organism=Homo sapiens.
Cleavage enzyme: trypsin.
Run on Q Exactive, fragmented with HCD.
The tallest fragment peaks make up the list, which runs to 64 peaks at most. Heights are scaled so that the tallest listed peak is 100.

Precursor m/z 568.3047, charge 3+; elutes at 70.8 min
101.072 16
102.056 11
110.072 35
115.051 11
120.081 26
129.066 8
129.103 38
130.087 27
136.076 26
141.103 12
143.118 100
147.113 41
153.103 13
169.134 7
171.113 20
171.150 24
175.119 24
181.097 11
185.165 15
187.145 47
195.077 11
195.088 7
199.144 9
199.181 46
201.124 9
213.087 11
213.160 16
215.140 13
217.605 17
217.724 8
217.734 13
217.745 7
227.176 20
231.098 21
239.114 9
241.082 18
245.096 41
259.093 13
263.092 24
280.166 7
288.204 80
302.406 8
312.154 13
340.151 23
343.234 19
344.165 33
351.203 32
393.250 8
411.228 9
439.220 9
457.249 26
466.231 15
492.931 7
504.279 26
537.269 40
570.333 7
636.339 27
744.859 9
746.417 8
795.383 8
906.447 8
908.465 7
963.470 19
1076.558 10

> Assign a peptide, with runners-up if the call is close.
GIPM(ox)VLIGC(cam)K(gg)TDLR (confidence 0.99)

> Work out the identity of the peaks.
175.119: y1 +R, 288.204: y2 +L, 504.279: y4 +TD, 746.417: y5 +K(gg), 906.447: y6 +C(cam), 963.470: y7 +G, 1076.558: y8 +I, 171.113: b2 +GI, 636.339: y10-NH3^2, 153.103: b2-H2O, 351.203: b4-CH4SO, 143.118: a2, 344.165: int. PM(ox)V, 457.249: int. IPM(ox)V, 570.333: int. PM(ox)VLI

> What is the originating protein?
Rho-related GTP-binding protein RhoF (RHOF, Q9HBH0), residues 123 to 136.

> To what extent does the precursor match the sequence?
Since the calculated m/z is 568.3041, the error works out to +1.0 ppm.